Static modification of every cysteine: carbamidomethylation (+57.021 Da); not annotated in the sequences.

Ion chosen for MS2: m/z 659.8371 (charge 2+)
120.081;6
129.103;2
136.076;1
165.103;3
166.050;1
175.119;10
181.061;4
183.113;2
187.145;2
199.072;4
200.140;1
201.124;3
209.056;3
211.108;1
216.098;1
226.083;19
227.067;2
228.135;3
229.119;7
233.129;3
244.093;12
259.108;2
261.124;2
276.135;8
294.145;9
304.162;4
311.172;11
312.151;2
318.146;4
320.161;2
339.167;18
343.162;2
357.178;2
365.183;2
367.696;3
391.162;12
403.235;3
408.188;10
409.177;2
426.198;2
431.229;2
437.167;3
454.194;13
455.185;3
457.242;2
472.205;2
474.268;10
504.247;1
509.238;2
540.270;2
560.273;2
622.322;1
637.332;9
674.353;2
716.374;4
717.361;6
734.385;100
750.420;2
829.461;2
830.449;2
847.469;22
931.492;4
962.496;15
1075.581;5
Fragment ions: 136.076 is Imm-Y; 175.119 is y1; 200.140 is NL-CO internal; 201.124 is LD-CO internal; 216.098 is a2; 226.083 is b2-H2O; 227.067 is b2-NH3; 228.135 is NL internal; 229.119 is LD internal; 233.129 is PY-CO internal; 244.093 is b2; 261.124 is PY internal; 304.162 is y2; 318.146 is PYG internal; 339.167 is b3-H2O; 343.162 is NLD internal; 357.178 is b3; 367.696 is y6(2+); 431.229 is LPYG internal; 454.194 is b4-H2O; 457.242 is y4-NH3; 472.205 is b4; 474.268 is y4; 560.273 is PYGLE internal; 637.332 is y5; 716.374 is y6-H2O; 717.361 is y6-NH3; 734.385 is y6; 829.461 is y7-H2O; 830.449 is y7-NH3; 847.469 is y7; 962.496 is y8; 1075.581 is y9
Peptide candidates: {"ENLDLPYGLER": "almost certain, 99%"}
Modified residues: none; Molecular formula: C58H91N15O20; Explained intensity: 72%; Cleavages seen: 8 of 10; From protein: Peptidyl-prolyl cis-trans isomerase FKBP4 (FKBP4, Q02790); Species: Homo sapiens; Neutral mass: 1317.660 Da; Residues the ladder does not order: E1-N2, G8-L9

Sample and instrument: Organism(s): Homo sapiens. MS2 fragmentation method: HCD.